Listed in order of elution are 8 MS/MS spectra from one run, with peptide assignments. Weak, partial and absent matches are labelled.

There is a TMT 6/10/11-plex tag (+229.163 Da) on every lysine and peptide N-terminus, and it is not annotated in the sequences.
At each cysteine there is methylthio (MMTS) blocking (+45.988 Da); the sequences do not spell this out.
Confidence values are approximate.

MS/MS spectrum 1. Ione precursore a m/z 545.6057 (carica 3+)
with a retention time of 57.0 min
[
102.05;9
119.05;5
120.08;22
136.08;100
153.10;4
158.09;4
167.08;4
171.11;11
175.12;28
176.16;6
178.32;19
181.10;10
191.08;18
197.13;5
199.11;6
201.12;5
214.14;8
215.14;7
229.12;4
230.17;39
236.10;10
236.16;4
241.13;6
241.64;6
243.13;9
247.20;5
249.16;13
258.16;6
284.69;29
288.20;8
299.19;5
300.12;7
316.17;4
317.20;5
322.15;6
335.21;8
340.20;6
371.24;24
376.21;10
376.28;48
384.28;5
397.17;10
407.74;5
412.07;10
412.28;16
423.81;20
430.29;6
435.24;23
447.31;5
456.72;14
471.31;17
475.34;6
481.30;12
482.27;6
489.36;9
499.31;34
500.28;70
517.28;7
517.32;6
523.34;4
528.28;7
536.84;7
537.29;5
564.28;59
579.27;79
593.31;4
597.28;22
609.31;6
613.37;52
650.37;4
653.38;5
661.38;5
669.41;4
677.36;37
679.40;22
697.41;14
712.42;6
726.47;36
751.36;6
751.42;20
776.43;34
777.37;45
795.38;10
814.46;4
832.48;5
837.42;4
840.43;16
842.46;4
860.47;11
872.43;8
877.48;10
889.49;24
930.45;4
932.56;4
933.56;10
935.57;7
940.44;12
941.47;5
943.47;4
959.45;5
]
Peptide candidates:
1. SLS[+79.9663]PTYIELM[+15.9949]R - 0.90
2. S[+79.9663]LSPTYIELM[+15.9949]R - 0.05
Cleavages seen: 10 of 10
Organism: Mus musculus
Fragment matches, assuming the first: Y immonium 136.08, b3-H2O+ 579.27, y4-CH4SO+ 500.28, y4+ 564.28, y5-CH4SO+ 613.37, b5-H2O+ 777.37, intact tag 230.17, y5+ 677.36, b3-H3PO4+ 499.31, y6-CH4SO+ 776.43, y1+ 175.12, y3-CH4SO+ 371.24, y3+ 435.24, b3+ 597.28, b2-H2O+ 412.28, y6+ 840.43, b5-H3PO4+ 697.41, b6-H2O+ 940.44, b6-H3PO4+ 860.47, b5+ 795.38, y7-CH4SO+ 877.48, E immonium 102.05, y2-CH4SO+ 258.16, y2+ 322.15, b2+ 430.29, b1+ 317.20, y7+ 941.47, y1-NH3+ 158.09

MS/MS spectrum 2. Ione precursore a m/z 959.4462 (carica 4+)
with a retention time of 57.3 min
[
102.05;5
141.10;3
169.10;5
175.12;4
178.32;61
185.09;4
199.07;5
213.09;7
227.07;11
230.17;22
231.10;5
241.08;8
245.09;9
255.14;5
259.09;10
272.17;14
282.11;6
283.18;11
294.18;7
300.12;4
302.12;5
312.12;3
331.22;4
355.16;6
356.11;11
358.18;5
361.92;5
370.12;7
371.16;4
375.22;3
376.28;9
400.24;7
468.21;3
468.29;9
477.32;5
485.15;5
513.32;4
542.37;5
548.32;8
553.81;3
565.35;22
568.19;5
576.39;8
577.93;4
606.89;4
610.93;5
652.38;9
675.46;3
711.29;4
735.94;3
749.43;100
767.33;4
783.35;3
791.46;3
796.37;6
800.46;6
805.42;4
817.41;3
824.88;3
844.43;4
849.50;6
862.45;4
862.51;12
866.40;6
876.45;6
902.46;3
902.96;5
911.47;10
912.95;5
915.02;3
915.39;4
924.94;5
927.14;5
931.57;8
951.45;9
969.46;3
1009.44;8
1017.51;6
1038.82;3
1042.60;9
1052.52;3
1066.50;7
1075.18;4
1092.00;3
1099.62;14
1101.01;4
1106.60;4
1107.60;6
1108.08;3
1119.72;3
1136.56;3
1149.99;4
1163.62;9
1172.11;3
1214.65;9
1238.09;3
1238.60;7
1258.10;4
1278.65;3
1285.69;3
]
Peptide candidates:
1. TS[+79.9663]LSSLRSEHSN[+0.9840]GTVAPDS[+79.9663]PAADGPM[+15.9949]LPSPPVPR picked at isotope +1 - 0.70
2. TS[+79.9663]LSSLRSEHSNGTVAPDS[+79.9663]PAADGPM[+15.9949]LPSPPVPR picked at isotope +2 - 0.05
3. anything else - 0.25
Fragment matches, assuming the first: y7+ 749.43, y5+ 565.35, intact tag 230.17, y11-CH4SO+ 1099.62, y2+ 272.17, y8+ 862.51, y5++ 283.18, y12-CH4SO+ 1214.65, y6+ 652.38, y10-CH4SO+ 1042.60, y11+ 1163.62, y4+ 468.29, y5-NH3+ 548.32, internal PPV 294.18, b18-H2O++ 1066.50, b2-H3PO4+ 400.24, b12-H2O++ 796.37, y10+ M+1 1107.60, internal PAAD 355.16, E immonium 102.05, b15-H2O++ 924.94, internal PM[+15.9949]L 358.18, y2-NH3+ 255.14, internal GPM[+15.9949] 302.12, b3-H3PO4+ 513.32, b19-H2O++ 1149.99, y10+ 1106.60, b1+ 331.22, y1+ 175.12, y13-CH4SO+ 1285.69, b16++ 969.46, y10++ 553.81, y7++ 375.22, y12+ 1278.65, b13-H2O++ 824.88

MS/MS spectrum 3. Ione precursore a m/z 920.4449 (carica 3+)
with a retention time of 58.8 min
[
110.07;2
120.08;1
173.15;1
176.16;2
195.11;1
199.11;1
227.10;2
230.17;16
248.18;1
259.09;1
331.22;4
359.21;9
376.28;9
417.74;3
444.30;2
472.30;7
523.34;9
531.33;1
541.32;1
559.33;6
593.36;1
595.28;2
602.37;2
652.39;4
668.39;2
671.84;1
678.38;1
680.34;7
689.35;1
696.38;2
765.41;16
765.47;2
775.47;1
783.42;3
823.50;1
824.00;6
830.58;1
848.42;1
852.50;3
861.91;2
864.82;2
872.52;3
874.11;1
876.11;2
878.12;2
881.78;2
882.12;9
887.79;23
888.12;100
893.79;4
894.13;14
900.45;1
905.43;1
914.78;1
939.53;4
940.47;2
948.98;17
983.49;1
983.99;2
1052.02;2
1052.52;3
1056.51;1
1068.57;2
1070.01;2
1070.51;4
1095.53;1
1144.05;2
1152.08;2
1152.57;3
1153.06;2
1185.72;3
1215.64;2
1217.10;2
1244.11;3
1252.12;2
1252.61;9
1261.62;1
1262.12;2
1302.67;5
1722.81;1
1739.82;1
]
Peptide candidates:
1. ELSHSPPREN[+0.9840]S[+79.9663]FESSLEFK - 0.90
Cleavages seen: 14 of 18
Organism: Mus musculus
Fragment matches: precursor-H3PO4+++ 887.79, b5-H2O+ 765.41, intact tag 230.17, y2+ 523.34, b1+ 359.21, y1+ 376.28, b10-H2O++ 680.34, b2+ 472.30, b3+ 559.33, y6+ 939.53, y3+ 652.39, a1+ 331.22, b17-H3PO4++ M+1 1070.51, y16-H3PO4++ M+1 1052.52, y18-H3PO4++ M+1 1152.57, b5+ 783.42, y5+ 852.50, a2+ 444.30, b4+ 696.38, y4+ 765.47, y16-H3PO4++ 1052.02, internal PPREN[+0.9840] 595.28, y7+ 1068.57, b17-H3PO4++ 1070.01, y15-H3PO4++ M+1 983.99, y8+ 1215.64, b13-H3PO4++ 861.91, a4+ 668.39, y18-H3PO4++ 1152.08, H immonium 110.07, b3-H2O+ 541.32, y17-H3PO4++ 1095.53, b10++ 689.35, y15-H3PO4++ 983.49, b14-H3PO4++ 905.43, a3+ 531.33, F immonium 120.08, b4-H2O+ 678.38, precursor-NH3+++ 914.78

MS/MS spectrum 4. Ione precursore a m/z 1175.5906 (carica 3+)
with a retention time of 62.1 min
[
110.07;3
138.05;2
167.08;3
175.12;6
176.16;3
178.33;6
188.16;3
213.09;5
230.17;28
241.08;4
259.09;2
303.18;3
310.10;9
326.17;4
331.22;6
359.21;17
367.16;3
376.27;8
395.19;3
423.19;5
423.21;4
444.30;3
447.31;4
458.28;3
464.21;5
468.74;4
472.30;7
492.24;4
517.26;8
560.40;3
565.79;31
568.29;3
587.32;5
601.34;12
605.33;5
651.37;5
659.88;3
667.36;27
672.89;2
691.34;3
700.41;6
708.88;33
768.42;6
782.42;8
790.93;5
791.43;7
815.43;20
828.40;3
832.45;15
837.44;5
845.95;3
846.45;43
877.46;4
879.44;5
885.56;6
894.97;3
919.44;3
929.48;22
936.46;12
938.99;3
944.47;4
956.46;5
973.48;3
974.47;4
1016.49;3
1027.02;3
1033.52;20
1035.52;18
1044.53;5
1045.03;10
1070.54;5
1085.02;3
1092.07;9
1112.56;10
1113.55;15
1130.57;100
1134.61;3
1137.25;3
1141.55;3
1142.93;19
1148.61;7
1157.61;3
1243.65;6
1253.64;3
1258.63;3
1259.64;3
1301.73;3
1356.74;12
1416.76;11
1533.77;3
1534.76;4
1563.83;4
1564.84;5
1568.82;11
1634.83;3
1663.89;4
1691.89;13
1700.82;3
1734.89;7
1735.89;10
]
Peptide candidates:
1. EIEVDEKDFQPS[+79.9663]PDLIPPGPDVQHQR picked at isotope +1 - 0.99
Cleavages seen: 22 of 25
Organism: Mus musculus
Fragment matches: y10+ 1130.57, b10++ 846.45, b8++ 708.88, y10++ 565.79, intact tag 230.17, y5+ 667.36, b12-H3PO4++ 929.48, b5+ 815.43, y9+ 1033.52, b14-H3PO4++ 1035.52, b1+ 359.21, y10-NH3+ 1113.55, b10+ 1691.89, y8+ 936.46, y12+ 1356.74, b3+ 601.34, b8+ 1416.76, y14+ 1568.82, y16-H3PO4+ M+1 1735.89, y10-H2O+ 1112.56, b15-H3PO4++ 1092.07, b9++ 782.42, y9++ 517.26, b16-H3PO4++ 1148.61, b2+ 472.30, y16-H3PO4+ 1734.89, y11+ 1243.65, y1+ 175.12, a1+ 331.22, b4+ 700.41, internal PPGPD 464.21, internal PD 213.09, y7+ 879.44, b9+ M+1 1564.84, b10-H2O++ 837.44, b7++ 651.37, a10+ 1663.89, internal PDL 326.17, b9+ 1563.83, b6+ 944.47, y3-NH3+ 423.21, y8++ 468.74, y4+ 568.29, H immonium 110.07, b23-H2O++ 1533.77, b7+ 1301.73, b11++ 894.97, y9-NH3+ 1016.49, a2+ 444.30, y8-NH3+ 919.44, y2+ 303.18, internal PGPD 367.16

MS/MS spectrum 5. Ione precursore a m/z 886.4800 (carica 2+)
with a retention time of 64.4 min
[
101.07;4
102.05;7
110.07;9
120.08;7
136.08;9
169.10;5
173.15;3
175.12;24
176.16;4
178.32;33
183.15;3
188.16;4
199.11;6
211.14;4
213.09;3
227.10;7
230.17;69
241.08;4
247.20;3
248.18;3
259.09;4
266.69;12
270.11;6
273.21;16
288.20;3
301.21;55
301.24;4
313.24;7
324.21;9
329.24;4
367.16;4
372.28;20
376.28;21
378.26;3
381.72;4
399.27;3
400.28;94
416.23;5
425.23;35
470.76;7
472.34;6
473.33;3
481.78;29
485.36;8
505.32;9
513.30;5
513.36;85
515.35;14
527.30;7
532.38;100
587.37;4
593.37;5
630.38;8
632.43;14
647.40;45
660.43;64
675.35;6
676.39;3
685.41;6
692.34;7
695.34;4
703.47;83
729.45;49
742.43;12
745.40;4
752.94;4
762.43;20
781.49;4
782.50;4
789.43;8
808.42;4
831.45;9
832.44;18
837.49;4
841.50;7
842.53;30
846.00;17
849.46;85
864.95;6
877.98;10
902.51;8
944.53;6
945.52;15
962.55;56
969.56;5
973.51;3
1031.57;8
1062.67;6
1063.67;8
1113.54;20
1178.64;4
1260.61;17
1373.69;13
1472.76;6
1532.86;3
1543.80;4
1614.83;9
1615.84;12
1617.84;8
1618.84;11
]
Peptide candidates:
1. AVLFCLSDDKR picked at isotope +1 - 0.99
Cleavages seen: 10 of 10
Organism: Mus musculus
Fragment matches: y2+ 532.38, b2+ 400.28, b3+ 513.36, y5+ 849.46, intact tag 230.17, b4+ 660.43, y6+ 962.55, b1+ 301.21, y3+ 647.40, y5++ 425.23, y6++ 481.78, y1+ 175.12, a2+ 372.28, y4+ 762.43, y5-NH3+ 832.44, a1+ 273.21, y6-NH3+ 945.52, y2-NH3+ 515.35, a4+ 632.43, y5-H2O+ 831.45, y3-NH3+ 630.38, a3+ 485.36, F immonium 120.08, y6-H2O+ 944.53, internal SDDK 675.35, y5-H2O++ 416.23, y4-NH3+ 745.40

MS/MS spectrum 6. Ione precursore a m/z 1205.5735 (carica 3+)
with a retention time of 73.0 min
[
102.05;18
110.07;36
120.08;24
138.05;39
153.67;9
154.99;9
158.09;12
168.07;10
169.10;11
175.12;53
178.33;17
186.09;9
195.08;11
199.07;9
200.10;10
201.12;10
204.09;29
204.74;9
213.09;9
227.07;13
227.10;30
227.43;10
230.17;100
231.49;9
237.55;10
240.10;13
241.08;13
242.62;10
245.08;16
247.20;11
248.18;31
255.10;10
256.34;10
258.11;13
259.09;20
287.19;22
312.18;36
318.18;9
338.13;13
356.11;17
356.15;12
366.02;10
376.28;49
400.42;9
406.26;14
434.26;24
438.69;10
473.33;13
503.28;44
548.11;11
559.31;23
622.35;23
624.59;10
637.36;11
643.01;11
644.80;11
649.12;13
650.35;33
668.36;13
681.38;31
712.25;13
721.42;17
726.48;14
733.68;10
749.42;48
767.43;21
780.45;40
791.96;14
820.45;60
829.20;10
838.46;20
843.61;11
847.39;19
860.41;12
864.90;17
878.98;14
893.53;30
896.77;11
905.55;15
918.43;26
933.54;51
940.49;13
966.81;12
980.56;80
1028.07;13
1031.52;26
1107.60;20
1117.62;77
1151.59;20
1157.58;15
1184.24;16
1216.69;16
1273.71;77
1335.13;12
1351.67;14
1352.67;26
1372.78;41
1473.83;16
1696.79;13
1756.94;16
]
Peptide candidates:
1. GFS[+79.9663]FVAITSDDESQ[+0.9840]AM[+15.9949]QTVGVHSIVQQLHR picked at isotope +1 - 0.35
2. GFS[+79.9663]FVAITSDDESQAM[+15.9949]QTVGVHSIVQQLHR picked at isotope +2 - 0.35
3. GFS[+79.9663]FVAITSDDESQAM[+15.9949]Q[+0.9840]TVGVHSIVQQLHR picked at isotope +1 - 0.20
Organism: Mus musculus
Fragment matches, assuming the first: intact tag 230.17, y8+ 980.56, y9+ 1117.62, y11+ 1273.71, b6-H3PO4+ 820.45, y1+ 175.12, b7-H3PO4+ 933.54, b5-H3PO4+ 749.42, b3-H3PO4+ 503.28, y12+ 1372.78, y6+ 780.45, H immonium 110.07, y2+ 312.18, b4-H3PO4+ 650.35, y5+ 681.38, y7+ 893.53, b7+ 1031.52, b6+ 918.43, b11-H3PO4+ M+1 1352.67, b2+ 434.26, F immonium 120.08, y9++ 559.31, b1+ 287.19, b5+ 847.39, E immonium 102.05, y10+ 1216.69, y13+ 1473.83, internal DE 245.08, b11-H3PO4+ 1351.67, a2+ 406.26, internal DE-H2O 227.07, b14-H3PO4+ 1696.79, y1-NH3+ 158.09, y11++ 637.36, internal TV 201.12, internal FVA 318.18

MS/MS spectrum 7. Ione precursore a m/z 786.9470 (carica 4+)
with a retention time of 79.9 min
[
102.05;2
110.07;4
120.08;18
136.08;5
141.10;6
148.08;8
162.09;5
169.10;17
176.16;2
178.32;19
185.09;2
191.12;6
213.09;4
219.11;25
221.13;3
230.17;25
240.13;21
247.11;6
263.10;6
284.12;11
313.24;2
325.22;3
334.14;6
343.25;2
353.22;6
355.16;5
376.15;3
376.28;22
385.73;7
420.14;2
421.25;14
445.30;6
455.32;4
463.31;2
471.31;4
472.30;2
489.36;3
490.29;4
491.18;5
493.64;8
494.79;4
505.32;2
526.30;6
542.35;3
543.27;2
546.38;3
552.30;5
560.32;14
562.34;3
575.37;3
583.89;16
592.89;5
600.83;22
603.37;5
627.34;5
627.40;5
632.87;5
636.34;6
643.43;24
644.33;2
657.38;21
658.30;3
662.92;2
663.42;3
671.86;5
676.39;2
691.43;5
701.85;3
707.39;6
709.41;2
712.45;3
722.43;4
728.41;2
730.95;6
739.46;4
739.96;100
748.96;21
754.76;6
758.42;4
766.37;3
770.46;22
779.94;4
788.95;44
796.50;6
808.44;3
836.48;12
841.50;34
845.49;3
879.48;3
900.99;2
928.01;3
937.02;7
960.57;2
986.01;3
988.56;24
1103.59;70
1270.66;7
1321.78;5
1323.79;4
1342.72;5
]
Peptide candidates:
1. LQAN[+0.9840]LAFDPAALLPGASPKS[+79.9663]PGLK - 0.90
Cleavages seen: 17 of 23
Organism: Mus musculus
Fragment matches: y11-H3PO4++ 739.96, b8+ 1103.59, y11++ 788.95, b6+ 841.50, intact tag 230.17, internal AF 219.11, y4+ 643.43, b7+ 988.56, y1+ 376.28, b5+ 770.46, b4+ 657.38, internal PAA 240.13, F immonium 120.08, internal PA 169.10, y7-H3PO4++ 583.89, y12-H2O++ 836.48, internal DPA 284.12, internal PAAL 353.22, internal PA-CO 141.10, internal FD 263.10, y11+++ 526.30, internal AFD 334.14, internal AF-CO 191.12, y12-H3PO4++ 796.50, y10-H3PO4++ 691.43, y7++ 632.87, y8-H3PO4++ 627.40, b11+ 1342.72, internal DPAA 355.16, y11-H2O++ 779.94, internal DP 213.09, b2+ 471.31, internal PK 455.32, b3+ 542.35, y5-H3PO4+ 712.45, y2+ 489.36, y3+ 546.38, y12++ 845.49, y9-H3PO4++ M+1 663.42, b1+ 343.25, y8++ 676.39, internal SP 185.09, a7+ 960.57, y9-H3PO4++ 662.92

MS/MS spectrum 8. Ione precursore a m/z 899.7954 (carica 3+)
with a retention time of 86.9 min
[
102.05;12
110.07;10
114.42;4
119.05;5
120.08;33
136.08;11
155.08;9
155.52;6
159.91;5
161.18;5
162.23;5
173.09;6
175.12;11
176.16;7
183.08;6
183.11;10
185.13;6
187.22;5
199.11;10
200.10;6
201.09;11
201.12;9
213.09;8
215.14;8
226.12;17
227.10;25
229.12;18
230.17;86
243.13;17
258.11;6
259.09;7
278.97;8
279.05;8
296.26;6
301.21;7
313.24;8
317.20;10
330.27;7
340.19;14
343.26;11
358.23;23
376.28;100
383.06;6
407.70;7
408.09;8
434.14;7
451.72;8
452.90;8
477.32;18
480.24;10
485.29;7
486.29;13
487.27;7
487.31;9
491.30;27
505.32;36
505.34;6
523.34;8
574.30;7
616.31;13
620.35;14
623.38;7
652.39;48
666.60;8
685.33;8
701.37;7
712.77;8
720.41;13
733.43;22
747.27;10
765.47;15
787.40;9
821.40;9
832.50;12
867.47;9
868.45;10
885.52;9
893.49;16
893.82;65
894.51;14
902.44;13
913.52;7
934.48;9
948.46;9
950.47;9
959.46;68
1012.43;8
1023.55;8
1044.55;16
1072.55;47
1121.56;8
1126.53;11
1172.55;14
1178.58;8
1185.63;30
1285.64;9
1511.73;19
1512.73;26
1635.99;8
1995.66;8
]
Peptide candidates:
1. QEESQAGIIPQLCEELFEK picked at isotope +2 - 0.75
2. QEESQAGIIPQ[+0.9840]LCEELFEK picked at isotope +1 - 0.25
Organism: Mus musculus
Fragment matches, assuming the first: y1+ 376.28, intact tag 230.17, b7+ 959.46, y3+ 652.39, b8+ 1072.55, y2+ 505.32, F immonium 120.08, b9+ 1185.63, b1+ 358.23, a8+ 1044.55, y4+ 765.47, y5+ 894.51, y7+ 1172.55, b6+ 902.44, b3+ 616.31, E immonium 102.05, y8+ 1285.64, y2-H2O+ 487.31, b4-H2O+ 685.33, internal CEE 408.09, y6+ 1023.55, b2+ 487.27

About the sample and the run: Taxon: Mus musculus. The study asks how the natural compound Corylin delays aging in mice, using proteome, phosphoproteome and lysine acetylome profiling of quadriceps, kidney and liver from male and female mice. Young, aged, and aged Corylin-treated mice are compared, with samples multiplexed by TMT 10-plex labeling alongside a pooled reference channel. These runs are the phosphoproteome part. Sample conditions: strain: C57BL/6J; material: quadriceps muscle; extract: TiO2 phosphopeptide enrichment (acetyl-lysine flow-through); sex: female; mixed groups: young, aged, aged + Corylin, pooled reference. The protease used was trypsin. Acquisition instrument: Orbitrap Fusion Lumos.